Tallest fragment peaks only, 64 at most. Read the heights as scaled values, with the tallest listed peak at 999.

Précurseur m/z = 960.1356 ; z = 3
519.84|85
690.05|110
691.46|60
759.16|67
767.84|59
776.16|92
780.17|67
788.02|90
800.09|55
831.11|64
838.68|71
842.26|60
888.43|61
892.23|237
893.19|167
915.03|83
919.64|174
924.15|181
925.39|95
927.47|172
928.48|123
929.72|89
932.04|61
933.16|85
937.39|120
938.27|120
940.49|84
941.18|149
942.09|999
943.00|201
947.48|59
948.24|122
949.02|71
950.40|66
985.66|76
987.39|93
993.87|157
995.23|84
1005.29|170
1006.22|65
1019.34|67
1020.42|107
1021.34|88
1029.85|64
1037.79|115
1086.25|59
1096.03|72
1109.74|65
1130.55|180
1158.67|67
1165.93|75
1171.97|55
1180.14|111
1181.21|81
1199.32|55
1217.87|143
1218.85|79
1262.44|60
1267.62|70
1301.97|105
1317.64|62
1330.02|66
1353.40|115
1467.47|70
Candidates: {"TTAAVIEHPVFFNM(ox)EGLLSDAVSEER": 0.90}
PTMs: oxidation on M14; Calculated monoisotopic mass: 2877.3855 Da; Precursor error: -0.2 ppm; From protein: Stress-response A/B barrel domain-containing protein (KP509_23G031100, A0A8T2RYE6); Protein's organism: Ceratopteris richardii; Precursor neutral mass: 2877.385 Da; Residues the ladder does not order: T1-A4, I6-M14, E15-L17, S23-R26
Explained peaks: 519.84 [y4], 690.05 [y6], 892.23 [y8], 1005.29 [y9], 1217.87 [y21²⁺], 1267.62 [y22²⁺], 788.02 [b14²⁺], 937.39 [b17²⁺], 993.87 [b18²⁺], 1037.79 [b19²⁺], 1130.55 [b21²⁺], 1180.14 [b22²⁺], 987.39 [y9-H2O], 893.19 [y8 isotope], 1006.22 [y9 isotope]

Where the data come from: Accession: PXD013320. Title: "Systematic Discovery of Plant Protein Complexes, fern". The sample was obtained from Ceratopteris richardii. Sample details: run type: fraction series; material: frond extract; extract: native extract, size exclusion chromatography. For digestion, trypsin was used. Data acquired on Orbitrap Fusion. Expect fragment mass errors of up to 0.5 m/z.